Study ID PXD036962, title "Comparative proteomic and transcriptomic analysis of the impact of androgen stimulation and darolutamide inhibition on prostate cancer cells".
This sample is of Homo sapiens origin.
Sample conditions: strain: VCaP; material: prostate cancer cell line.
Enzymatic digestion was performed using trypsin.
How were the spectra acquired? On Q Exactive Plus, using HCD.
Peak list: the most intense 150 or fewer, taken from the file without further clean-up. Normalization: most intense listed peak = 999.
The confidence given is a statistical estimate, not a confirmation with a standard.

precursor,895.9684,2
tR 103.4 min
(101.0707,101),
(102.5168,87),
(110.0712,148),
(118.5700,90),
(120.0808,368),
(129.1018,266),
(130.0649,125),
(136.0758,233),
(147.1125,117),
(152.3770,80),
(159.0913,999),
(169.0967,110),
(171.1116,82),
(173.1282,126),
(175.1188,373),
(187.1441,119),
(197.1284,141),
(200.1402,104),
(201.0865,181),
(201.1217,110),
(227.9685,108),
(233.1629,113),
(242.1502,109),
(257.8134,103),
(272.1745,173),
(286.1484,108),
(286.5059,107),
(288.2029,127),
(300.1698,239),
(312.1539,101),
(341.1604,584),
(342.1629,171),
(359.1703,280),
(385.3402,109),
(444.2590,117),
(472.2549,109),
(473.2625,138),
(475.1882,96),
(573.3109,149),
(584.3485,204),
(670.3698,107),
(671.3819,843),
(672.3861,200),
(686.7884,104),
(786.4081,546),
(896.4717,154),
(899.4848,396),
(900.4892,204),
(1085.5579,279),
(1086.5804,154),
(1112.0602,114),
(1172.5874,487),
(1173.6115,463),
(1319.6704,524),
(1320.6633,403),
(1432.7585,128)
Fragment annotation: 159.09: immonium W, 671.38: y6, 341.16: b3-18, 786.41: y7, 1319.67: y11, 1172.59: y10, 1320.66: y11 iso1, 899.48: y8, 175.12: y1, 120.08: immonium F, 359.17: b3, 1085.56: y9, 300.17: internal WL, 900.49: y8 iso1, 584.35: y5, 672.39: y6 iso1, 272.17: internal WL-28, 342.16: b3-18 iso1, 1432.76: y12, 444.26: a4, 169.10: internal PA, 242.15: internal LQ, 472.25: b4, 286.15: y2-17, 101.07: immonium Q
Top hit: ATWLFSWLDSPALQR - 0.99
Formula: C85H123N21O22
Backbone bonds with an ion: 9 of 14
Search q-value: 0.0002
Precursor neutral mass: 1789.922 Da
Order not fixed by the main ion series: A1-W3, P11-Q14